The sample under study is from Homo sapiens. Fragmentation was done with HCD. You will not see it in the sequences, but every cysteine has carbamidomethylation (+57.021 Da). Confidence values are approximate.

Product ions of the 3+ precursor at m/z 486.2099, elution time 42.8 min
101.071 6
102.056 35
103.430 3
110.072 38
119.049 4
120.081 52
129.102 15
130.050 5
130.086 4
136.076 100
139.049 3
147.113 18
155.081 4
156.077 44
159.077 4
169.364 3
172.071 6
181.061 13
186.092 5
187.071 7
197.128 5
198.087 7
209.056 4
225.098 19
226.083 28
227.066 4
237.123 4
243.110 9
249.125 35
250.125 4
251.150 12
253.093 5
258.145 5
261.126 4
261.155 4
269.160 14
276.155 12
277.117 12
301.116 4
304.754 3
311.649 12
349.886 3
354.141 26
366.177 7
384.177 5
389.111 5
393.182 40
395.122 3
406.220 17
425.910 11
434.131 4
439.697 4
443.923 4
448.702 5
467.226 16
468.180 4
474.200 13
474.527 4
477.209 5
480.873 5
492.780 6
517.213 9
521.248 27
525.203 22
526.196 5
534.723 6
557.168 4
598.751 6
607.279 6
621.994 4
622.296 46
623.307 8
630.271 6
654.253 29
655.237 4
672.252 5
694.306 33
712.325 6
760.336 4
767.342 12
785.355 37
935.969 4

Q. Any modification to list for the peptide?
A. None.

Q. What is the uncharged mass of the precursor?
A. Evaluating 3 × (m/z − 1.00728) gives 1455.608 Da.

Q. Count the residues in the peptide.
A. It contains 12 residues.

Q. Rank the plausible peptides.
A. QNENGEYTDHLH, high, 99%

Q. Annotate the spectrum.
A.
101.071: a1
102.056: immonium E
110.072: immonium H
136.076: immonium Y
156.077: y1
159.077: int GE-28
172.071: int NG
187.071: int GE
225.098: b2-18
226.083: b2-17
243.110: b2
251.150: y2-18
253.093: int DH
261.126: y4^2
269.160: y2
301.116: int ENG
311.649: y5^2
354.141: b3-18
366.177: int DHL
384.177: y6-18^2
393.182: y6^2
406.220: y3
448.702: y7-18^2
467.226: int TDHL
468.180: b4-18
477.209: y8-18^2
521.248: y4
525.203: b5-18
526.196: b5-17
534.723: y9-17^2
598.751: y10-18^2
622.296: y5
654.253: b6-18
655.237: b6-17
672.252: b6
767.342: y6-18
785.355: y6

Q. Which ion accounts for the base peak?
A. The annotation at m/z 136.076 is immonium Y, which stands for the immonium ion of tyrosine.

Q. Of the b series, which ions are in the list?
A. b2 and b6.

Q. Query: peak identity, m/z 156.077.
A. m/z 156.077 is due to y1, that is, the last residue (H), charge 1+.

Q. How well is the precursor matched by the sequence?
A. A theoretical m/z of 486.2078 puts the error at +4.4 ppm.